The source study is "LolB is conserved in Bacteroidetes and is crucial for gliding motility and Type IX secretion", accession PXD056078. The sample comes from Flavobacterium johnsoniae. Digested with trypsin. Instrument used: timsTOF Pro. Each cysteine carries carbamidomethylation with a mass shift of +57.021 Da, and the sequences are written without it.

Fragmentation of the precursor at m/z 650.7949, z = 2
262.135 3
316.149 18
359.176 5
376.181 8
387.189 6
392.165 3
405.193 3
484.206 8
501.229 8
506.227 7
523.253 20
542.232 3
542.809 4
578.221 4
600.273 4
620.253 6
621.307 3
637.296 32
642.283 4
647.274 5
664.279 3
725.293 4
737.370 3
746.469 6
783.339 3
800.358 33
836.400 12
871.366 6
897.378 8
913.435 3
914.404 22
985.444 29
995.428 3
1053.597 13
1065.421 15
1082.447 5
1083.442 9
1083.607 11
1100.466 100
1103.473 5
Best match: TVDANYNFNDK
Estimated confidence: 0.99
Other possibilities: none
Theoretical neutral mass: 1299.5731 Da
Intensity explained: 75%
Bonds covered: 8 of 10
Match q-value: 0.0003
Measured neutral mass: 1299.575 Da
Termini: one end was not made by the enzyme
Fragment annotation:
ion	m/z
y3	376.181
y4	523.253
y5	637.296
y6	800.358
y7	914.404
y8	985.444
y9	1100.466
y10^2+	600.273
b3	316.149
b4	387.189
b5	501.229
y4-NH3	506.227
y6-NH3	783.339
y6-NH3^2+	392.165
y7-NH3	897.378
y9-H2O	1082.447
y9-NH3	1083.442
y9-NH3^2+	542.232
b5-NH3	484.206
b6-NH3	647.274
precursor-NH3^2+	642.283